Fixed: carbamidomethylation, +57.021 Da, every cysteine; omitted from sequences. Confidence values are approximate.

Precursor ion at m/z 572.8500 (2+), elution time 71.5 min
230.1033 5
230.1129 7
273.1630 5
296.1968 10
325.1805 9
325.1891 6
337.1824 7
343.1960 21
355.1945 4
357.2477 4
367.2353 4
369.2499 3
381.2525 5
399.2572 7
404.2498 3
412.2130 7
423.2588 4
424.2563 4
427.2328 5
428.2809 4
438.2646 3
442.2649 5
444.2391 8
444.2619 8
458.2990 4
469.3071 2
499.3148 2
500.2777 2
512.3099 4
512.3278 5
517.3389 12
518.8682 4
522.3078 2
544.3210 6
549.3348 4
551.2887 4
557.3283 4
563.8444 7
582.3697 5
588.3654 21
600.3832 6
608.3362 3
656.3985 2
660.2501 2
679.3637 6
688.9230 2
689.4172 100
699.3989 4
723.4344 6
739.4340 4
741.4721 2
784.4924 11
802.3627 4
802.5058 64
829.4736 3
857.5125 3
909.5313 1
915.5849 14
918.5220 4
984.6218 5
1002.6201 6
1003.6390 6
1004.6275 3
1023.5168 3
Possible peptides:
  AASLLTAISAVK (0.99)
Modifications: none
Elemental formula: C51H93N13O16
Explained intensity: 61%
Bond coverage: 7 of 11
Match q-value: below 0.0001
Observed mass: 1143.685 Da
Order not shown by the fragments: S9-K12
Fragment assignments:
mz,ion
230.11,b3
325.19,b4-H2O
343.20,b4
399.26,internal LLTA
404.25,y4
438.26,b5-H2O
458.30,y9^2
499.31,y5-H2O
517.34,y5
557.33,b6
563.84,prec-H2O^2
588.37,y6
689.42,y7
723.43,b8-H2O
784.49,y8-H2O
802.51,y8
915.58,y9
984.62,y10-H2O
1002.62,y10

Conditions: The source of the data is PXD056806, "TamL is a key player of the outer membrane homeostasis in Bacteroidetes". Origin (species): Flavobacterium johnsoniae. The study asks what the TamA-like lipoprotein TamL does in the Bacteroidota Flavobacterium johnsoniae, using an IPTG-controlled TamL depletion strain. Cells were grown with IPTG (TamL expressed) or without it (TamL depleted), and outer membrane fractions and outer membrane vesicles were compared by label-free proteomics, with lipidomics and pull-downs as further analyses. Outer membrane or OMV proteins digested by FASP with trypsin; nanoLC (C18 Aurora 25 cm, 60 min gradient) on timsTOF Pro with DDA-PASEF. Conditions of this sample: medium: CYE medium. The peptides come from proteins digested with trypsin. Instrument of acquisition: timsTOF Pro.